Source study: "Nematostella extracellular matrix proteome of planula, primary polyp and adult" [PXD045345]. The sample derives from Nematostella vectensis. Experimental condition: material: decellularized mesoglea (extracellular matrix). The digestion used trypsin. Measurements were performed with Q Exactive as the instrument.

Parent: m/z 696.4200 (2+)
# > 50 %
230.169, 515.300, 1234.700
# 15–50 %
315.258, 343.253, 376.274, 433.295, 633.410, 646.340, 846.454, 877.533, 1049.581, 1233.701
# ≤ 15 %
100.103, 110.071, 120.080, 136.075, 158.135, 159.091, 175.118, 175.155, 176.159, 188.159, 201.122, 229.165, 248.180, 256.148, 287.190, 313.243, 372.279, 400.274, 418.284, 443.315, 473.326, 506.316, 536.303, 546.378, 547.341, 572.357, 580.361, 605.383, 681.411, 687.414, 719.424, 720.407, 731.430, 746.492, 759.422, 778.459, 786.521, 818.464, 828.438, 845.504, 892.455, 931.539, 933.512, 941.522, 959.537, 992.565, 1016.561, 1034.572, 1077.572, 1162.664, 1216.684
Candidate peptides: {"(tmt)-LGDMLSLGK(tmt)": 0.99}
Mods: a TMT 6/10/11-plex tag on the N-terminus and a TMT 6/10/11-plex tag on K9 | Chemical formula: C56[13C]8H112N12[15N]2O17S | Matched intensity: 63% | Protein match: Angiotensin-converting enzyme (NEMVEDRAFT_v1g190941, A7SKY7) | Residues: 1009-1017 | Observed mass: 1390.825 Da
Peak identities: {"201.122": "internal LS", "230.169": "tag ion", "315.258": "a(1)", "343.253": "b(1)", "372.279": "a(2)", "376.274": "y(1)", "400.274": "b(2)", "433.295": "y(2)", "515.300": "b(3)", "546.378": "y(3)", "633.410": "y(4)", "646.340": "b(4)", "687.414": "precursor-18^2", "731.430": "a(5)", "746.492": "y(5)", "759.422": "b(5)", "818.464": "a(6)", "828.438": "b(6)-18", "846.454": "b(6)", "877.533": "y(6)", "931.539": "a(7)", "941.522": "b(7)-18", "959.537": "b(7)", "992.565": "y(7)", "1016.561": "b(8)", "1049.581": "y(8)"}